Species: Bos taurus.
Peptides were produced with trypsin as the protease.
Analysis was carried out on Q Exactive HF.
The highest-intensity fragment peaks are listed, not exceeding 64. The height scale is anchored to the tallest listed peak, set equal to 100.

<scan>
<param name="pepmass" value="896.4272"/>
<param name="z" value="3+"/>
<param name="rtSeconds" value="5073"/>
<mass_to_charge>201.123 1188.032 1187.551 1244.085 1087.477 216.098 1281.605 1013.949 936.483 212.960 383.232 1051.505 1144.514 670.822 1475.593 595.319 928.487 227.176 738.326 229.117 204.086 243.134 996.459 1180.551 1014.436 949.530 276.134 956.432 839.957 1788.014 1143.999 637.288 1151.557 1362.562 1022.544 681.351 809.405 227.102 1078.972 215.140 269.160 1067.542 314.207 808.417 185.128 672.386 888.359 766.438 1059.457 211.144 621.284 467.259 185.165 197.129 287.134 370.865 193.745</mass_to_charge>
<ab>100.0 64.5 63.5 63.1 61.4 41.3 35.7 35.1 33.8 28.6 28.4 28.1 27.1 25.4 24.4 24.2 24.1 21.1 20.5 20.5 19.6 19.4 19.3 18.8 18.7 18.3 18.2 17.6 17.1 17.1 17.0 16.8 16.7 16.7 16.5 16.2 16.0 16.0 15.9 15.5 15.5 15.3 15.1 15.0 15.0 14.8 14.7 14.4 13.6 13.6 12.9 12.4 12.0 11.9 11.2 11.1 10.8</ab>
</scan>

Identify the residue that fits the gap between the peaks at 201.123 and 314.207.
That is a gap of 113.084, so it matches leucine or isoleucine (L/I) (residue mass 113.084).

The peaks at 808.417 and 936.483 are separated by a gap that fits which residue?
A difference of 128.066 is observed; it matches glutamine (Q), residue mass 128.059.

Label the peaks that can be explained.
y7 = 808.417; y8 +Q = 936.483; y9 +D = 1051.505; y10 +E = 1180.551; y11 +T = 1281.605; y16^2 = 956.432; y17^2 +D = 1013.949; y18^2 +F = 1087.477; y19^2 +L = 1143.999; y20^2 +S = 1187.551; y21^2 +L = 1244.085; b2 +TV = 201.123; b3 +L = 314.207; y18-NH3^2 = 1078.972; b4-H2O = 383.232; internal AL = 185.128; internal QS = 216.098; internal FQ = 276.134

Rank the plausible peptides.
#1 TVLSLFDEEEDKTEDQSSFQALR: 99%

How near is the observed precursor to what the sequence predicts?
The m/z calculates to 896.4276, so the error is -0.5 ppm.